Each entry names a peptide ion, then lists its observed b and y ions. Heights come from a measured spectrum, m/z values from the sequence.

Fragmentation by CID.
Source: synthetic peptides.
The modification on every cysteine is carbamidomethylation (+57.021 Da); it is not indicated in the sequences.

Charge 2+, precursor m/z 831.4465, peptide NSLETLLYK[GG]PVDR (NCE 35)
1487.774;3 [b12]
1372.747;2 [b11]
1347.727;8 [y10]
1218.684;18 [y9]
1176.626;35 [b9]
1117.636;17 [y8]
1004.552;66 [y7]
934.488;16 [b8]
891.468;100 [y6]
774.425;11 [y12^2+]
771.425;17 [b7]
730.909;7 [y11^2+]
728.405;72 [y5]
674.367;3 [y10^2+]
658.341;13 [b6]
609.846;1 [y9^2+]
559.322;1 [y8^2+]
545.257;4 [b5]
486.267;93 [y4]
444.209;4 [b4]
315.166;4 [b3]
290.146;2 [y2]

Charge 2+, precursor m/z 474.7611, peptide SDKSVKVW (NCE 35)
746.456;11 [y6]
744.425;82 [b7]
645.357;29 [b6]
618.361;70 [y5]
531.329;22 [y4]
517.262;18 [b5]
432.261;19 [y3]
431.245;15 [y7^2+]
418.193;13 [b4]
373.732;100 [y6^2+]
372.716;20 [b7^2+]
331.161;17 [b3]
304.166;34 [y2]
205.097;65 [y1]
203.066;5 [b2]

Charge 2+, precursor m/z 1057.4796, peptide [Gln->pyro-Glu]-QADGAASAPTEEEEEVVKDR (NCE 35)
1939.840;4 [b19]
1688.797;2 [y15]
1617.760;11 [y14]
1530.728;15 [y13]
1459.691;100 [y12]
1362.638;5 [y11]
1261.591;6 [y10]
1132.548;14 [y9]
1003.505;12 [y8]
966.445;6 [y18^2+]
908.932;93 [y17^2+]
880.421;3 [y16^2+]
874.463;10 [y7]
844.902;14 [y15^2+]
809.384;21 [y14^2+]
765.868;19 [y13^2+]
745.420;11 [y6]
730.349;41 [y12^2+]
681.823;2 [y11^2+]
655.268;1 [b8]
616.378;9 [y5]
584.231;2 [b7]
517.309;11 [y4]
497.199;16 [b6]
426.162;33 [b5]
418.241;9 [y3]
355.125;21 [b4]

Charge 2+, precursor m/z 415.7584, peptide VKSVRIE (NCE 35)
731.441;1 [y6]
683.456;1 [b6]
603.346;100 [y5]
516.314;7 [y4]
366.224;20 [y6^2+]
342.232;3 [b6^2+]
315.203;2 [b3]
228.171;17 [b2]

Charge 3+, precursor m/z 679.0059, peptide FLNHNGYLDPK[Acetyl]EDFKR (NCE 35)
1189.621;1 [y9]
1076.537;8 [y8]
1074.500;41 [b9]
961.510;18 [y7]
959.473;6 [b8]
944.471;2 [y15^2+]
930.949;1 [b15^2+]
887.929;15 [y14^2+]
864.457;4 [y6]
846.389;7 [b7]
830.908;13 [y13^2+]
762.378;10 [y12^2+]
735.854;1 [b12^2+]
705.357;7 [y11^2+]
694.352;11 [y5]
671.333;4 [b11^2+]
626.305;3 [b5]
595.314;2 [y9^2+]
586.280;6 [b10^2+]
565.309;6 [y4]
538.772;10 [y8^2+]
537.754;4 [b9^2+]
512.262;6 [b4]
481.259;100 [y7^2+]
450.282;7 [y3]
432.732;2 [y6^2+]
375.203;1 [b3]
261.160;1 [b2]